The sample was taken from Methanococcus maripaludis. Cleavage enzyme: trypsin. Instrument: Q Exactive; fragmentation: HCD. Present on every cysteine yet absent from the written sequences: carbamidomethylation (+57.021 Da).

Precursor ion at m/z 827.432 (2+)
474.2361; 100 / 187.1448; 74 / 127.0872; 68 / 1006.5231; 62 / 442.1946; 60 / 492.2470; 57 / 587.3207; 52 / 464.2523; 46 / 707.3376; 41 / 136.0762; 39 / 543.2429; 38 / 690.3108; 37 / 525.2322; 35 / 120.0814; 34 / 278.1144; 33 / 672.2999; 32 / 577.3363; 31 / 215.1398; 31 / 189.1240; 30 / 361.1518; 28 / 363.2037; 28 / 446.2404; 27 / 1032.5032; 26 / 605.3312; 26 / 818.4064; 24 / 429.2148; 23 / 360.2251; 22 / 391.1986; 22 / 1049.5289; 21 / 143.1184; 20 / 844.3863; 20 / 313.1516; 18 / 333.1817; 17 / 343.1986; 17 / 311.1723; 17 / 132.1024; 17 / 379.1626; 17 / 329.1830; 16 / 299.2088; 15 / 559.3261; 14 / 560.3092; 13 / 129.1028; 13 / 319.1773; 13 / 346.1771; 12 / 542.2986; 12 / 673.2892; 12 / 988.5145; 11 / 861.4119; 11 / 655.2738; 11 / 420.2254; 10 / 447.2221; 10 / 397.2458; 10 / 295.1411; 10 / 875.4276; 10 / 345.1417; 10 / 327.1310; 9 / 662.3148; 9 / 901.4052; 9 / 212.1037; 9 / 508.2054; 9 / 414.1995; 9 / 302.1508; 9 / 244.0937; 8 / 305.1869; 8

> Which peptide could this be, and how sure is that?
TLGGYIPTNETFK[Carbamyl]GL
Certainty: 90%
Other possibilities: none

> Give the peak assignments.
120.0814  immonium F
132.1024  y1
136.0762  immonium Y
187.1448  a2
189.1240  y2
215.1398  b2
278.1144  internal-GGY
295.1411  internal-PTN-18
311.1723  b4-18
313.1516  internal-PTN
327.1310  internal-TNE-18
329.1830  b4
343.1986  y3-17
345.1417  internal-TNE
360.2251  y3
391.1986  internal-LGGY
420.2254  internal-TFK[Carbamyl]
442.1946  internal-PTNE
464.2523  a5
474.2361  b5-18
492.2470  b5
543.2429  internal-PTNET
577.3363  a6
587.3207  b6-18
605.3312  b6
690.3108  internal-PTNETF
1032.5032  y9-17
1049.5289  y9

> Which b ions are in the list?
b2, b4, b5 and b6.

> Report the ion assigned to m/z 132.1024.
m/z 132.1024 represents y1, namely the last residue (L), charge 1+.

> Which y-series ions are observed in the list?
y1, y2, y3 and y9.

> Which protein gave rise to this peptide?
Methyl-coenzyme M reductase subunit gamma (mcrG, A0A2L1CBG2), residues 246 to 260; number of other genes with the same peptide: 4.